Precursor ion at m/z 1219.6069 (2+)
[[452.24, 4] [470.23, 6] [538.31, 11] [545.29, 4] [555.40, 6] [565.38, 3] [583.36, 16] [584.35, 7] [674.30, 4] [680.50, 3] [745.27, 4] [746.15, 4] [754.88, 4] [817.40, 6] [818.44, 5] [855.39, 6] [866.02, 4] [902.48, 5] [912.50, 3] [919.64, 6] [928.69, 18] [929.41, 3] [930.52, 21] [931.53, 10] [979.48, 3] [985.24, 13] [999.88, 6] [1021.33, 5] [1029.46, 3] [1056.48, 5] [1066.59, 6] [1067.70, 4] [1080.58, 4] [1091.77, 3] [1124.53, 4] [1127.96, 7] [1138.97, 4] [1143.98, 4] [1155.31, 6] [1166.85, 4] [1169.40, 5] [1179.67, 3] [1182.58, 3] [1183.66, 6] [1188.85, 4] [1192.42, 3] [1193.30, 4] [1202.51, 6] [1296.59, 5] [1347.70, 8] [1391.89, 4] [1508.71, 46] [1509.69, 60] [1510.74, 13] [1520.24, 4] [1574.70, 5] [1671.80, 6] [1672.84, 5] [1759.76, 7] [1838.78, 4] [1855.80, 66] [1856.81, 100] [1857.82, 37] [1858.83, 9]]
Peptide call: LAGVEIPSYPDTESSFAELQER [confident]
Modifications: none
Formula: C107H164N26O39
Mass error: +14.1 ppm
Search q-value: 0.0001
Neutral mass: 2437.199 Da
Order not fixed by the main ion series: L1-E5, P10-D11, T12-E13, S15-F16, L19-R22
Fragment assignments: b5-H2O = 452.24 | b5 = 470.23 | y4 = 545.29 | a6 = 555.40 | b6-H2O = 565.38 | b6 = 583.36 | b6 iso1 = 584.35 | y5 = 674.30 | b7 = 680.50 | y6 = 745.27 | y13^2 = 754.88 | a9 = 902.48 | b9-H2O = 912.50 | y16^2 = 928.69 | b9 = 930.52 | b9 iso1 = 931.53 | y8 = 979.48 | y17^2 = 985.24 | y9 = 1066.59 | y9 iso1 = 1067.70 | b11-H2O = 1124.53 | y11 = 1296.59 | y13 = 1508.71 | y14 = 1671.80 | y14 iso1 = 1672.84 | y16-NH3 = 1838.78 | y16 = 1855.80

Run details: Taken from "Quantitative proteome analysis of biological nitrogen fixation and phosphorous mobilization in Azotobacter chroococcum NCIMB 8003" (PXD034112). Recorded for this sample: organism: Azotobacter chroococcum; strain: NCIMB 8003; material: cells. Enzymatic digestion was performed using trypsin. Spectra were recorded on Orbitrap Fusion using CID fragmentation. Fragments were measured at unit resolution, so match them within 0.5 m/z.